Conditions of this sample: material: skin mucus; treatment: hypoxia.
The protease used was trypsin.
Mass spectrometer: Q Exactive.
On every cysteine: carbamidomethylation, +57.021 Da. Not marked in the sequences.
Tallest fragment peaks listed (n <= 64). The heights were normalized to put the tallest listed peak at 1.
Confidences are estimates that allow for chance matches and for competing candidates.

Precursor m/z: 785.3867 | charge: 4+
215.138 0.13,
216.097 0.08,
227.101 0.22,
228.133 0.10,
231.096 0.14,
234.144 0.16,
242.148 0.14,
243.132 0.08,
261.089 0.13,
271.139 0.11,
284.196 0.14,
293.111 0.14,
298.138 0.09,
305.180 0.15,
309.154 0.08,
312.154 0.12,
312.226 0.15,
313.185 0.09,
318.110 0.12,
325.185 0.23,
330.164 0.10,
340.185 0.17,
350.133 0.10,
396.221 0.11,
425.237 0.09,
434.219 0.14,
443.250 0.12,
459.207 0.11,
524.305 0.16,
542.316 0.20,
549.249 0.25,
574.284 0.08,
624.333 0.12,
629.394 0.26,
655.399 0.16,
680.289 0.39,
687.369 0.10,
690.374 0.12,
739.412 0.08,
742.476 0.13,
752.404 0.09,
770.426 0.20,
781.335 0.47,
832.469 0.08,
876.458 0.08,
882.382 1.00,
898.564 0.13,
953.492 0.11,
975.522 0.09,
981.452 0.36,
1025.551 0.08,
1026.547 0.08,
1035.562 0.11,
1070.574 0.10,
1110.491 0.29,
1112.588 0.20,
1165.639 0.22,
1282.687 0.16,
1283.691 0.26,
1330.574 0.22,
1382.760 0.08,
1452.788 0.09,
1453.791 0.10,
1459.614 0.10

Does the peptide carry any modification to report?
No.

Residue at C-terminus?
Lysine (K).

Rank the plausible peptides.
VIVTEIDPINALQAAMEGYEVTTMDEASK
Conf.: secure, 99%

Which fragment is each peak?
882.382	y8
781.335	y7
680.289	y6
981.452	y9
1110.491	y10
549.249	y5
325.185	int. PIN
1165.639	b11
1330.574	y12
770.426	b7
542.316	b5
524.305	b5-H2O
655.399	b6
234.144	y2
305.180	y3
312.226	b3
231.096	int. TE
242.148	int. LQ
434.219	y4
293.111	int. YE
261.089	int. ME
215.138	int. EI-CO
443.250	int. IVTE
318.110	int. MEG
312.154	int. VTE-H2O
271.139	int. QAA
396.221	int. PINA
459.207	int. TEID
330.164	int. VTE
228.133	int. IN
350.133	int. EGY
1459.614	y13
313.185	int. ALQ
243.132	int. EI
Likely co-fragmented peptide: IVAPELYIAVGISGAIQHLAGMK (3+, m/z 784.45): b3 284.196, y10 1025.551, y11 1112.588, y13 1282.687, y15 1452.788